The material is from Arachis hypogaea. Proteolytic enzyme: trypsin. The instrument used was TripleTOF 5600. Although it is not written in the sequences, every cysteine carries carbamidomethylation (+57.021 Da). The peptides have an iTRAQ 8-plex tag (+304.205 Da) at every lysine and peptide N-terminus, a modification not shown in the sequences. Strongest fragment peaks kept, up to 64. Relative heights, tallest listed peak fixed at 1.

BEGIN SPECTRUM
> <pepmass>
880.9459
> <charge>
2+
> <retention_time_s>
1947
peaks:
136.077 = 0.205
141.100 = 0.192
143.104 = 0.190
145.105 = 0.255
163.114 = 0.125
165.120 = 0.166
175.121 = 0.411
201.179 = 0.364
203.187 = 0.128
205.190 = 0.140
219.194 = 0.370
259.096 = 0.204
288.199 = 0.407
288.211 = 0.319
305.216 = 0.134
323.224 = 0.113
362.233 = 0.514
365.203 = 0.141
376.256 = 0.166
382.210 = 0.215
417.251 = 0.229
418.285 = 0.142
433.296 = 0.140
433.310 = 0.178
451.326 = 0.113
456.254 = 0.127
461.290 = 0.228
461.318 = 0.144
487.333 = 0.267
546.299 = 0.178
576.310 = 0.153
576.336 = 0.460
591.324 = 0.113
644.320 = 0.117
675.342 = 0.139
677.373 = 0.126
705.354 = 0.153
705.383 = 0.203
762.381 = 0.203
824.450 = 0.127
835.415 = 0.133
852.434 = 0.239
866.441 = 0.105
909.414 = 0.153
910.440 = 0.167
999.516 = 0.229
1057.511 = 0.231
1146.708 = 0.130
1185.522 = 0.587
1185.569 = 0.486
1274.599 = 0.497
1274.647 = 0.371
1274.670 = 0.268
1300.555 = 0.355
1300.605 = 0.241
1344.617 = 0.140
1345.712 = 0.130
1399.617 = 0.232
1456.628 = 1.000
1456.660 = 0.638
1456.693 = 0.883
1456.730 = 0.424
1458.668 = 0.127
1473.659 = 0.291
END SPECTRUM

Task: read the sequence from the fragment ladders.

The neutral mass is 1759.877 Da for the 2+ precursor at m/z 880.9459.

y fragments, read from the C-terminus, starting with one water and one proton (19.018):
y1 175.121: +156.103 = R
y2 288.199: +113.078 = L/I
y3 417.251: +129.052 = E
y4 546.299: +129.048 = E
y5 675.342: +129.043 = E
Interval from the last y ion to the full peptide (MH+): 1085.54 = an unassigned stretch

We read the b series from the N-terminus, starting from a proton (1.007):
b1 362.233: +361.226 = G with the terminal +304.21
b3 576.336: +214.103 = possibly D + V (order not shown)
b4 705.383: +129.047 = E
b5 852.434: +147.051 = F
b6 999.516: +147.082 = F
b(n) 1344.617: +345.101 = an unassigned stretch
b(n) 1473.659: +129.042 = E
Last b ion to MH+ minus water: 269.21 = an unassigned stretch

Given the precursor mass, the b ion at 999.516 and the y ion at 675.342 break bonds that are 87.03 apart: S

From these steps alone: G<gap 214.103>EFFSEEELR. L stands for leucine or isoleucine, which have the same mass.

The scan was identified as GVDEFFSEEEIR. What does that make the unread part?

214.103 Da is VD, whose residues add up to 214.095.
The whole peptide comes to 1759.857 Da, against 1759.877 measured.

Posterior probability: 0.99
Identified fragments: y1 175.121, y2 288.199, b1 362.233, y3 417.251, a2 433.310, y4 546.299, b3 576.336, y5 675.342, a4 677.373, b4 705.383, b5 852.434, y7 909.414, b6 999.516, y9 1185.522, y10 1300.555, b9 1344.617, y11 1399.617, b10 1473.659